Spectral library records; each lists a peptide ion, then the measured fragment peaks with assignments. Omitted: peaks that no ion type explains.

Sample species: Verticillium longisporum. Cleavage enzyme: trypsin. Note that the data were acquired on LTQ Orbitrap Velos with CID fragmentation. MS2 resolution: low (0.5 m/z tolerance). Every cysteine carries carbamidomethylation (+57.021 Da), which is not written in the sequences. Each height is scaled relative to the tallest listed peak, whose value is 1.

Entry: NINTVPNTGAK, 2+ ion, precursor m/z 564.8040
  200.13	0.09 a2 or y2-H2O
  342.22	0.02 b3
  376.29	0.01 y4
  425.30	0.01 b4-H2O
  443.39	0.07 b4
  451.41	0.02 y9++
  507.76	0.04 y10++
  542.26	0.39 b5
  556.00	0.63 precursor-H2O++
  587.37	1.00 y6
  686.48	0.16 y7
  787.51	0.10 y8
  901.51	0.55 y9
Estimated confidence: 0.99